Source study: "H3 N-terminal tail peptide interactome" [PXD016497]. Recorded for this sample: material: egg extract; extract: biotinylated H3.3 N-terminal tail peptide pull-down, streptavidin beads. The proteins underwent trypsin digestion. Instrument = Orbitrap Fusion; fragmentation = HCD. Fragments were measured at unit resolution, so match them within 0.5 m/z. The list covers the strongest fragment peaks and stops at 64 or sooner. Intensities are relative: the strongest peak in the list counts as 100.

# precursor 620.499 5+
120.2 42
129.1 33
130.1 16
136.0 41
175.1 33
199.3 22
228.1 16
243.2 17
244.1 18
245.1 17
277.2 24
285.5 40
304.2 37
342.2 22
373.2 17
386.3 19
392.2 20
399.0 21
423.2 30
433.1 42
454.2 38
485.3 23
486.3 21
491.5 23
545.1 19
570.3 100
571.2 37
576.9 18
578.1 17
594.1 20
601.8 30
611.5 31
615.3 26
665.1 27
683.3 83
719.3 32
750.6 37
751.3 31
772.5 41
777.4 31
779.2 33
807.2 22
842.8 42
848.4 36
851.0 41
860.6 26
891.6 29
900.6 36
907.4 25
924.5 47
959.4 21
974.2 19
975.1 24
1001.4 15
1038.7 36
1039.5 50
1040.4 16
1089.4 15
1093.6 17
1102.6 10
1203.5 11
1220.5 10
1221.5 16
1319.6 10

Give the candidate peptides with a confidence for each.
VQNRDGEFELMHVDEFIDQLLHEER
Confidence: confident, 99%

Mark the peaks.
175.1 (y1), 304.2 (y2), 433.1 (y3), 570.3 (y4), 683.3 (y5), 924.5 (y7), 1039.5 (y8), 576.9 (y9²⁺), 772.5 (y12²⁺), 594.1 (y14³⁺), 228.1 (b2), 342.2 (b3), 1319.6 (b11), 900.6 (b15²⁺), 974.2 (b16²⁺), 907.4 (y7-NH3), 120.2 (imm(F)), 571.2 (y4 iso1), 1040.4 (y8 iso1)

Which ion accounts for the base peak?
The peak at m/z 570.3 is y4: the last 4 residues (HEER), charge 1+.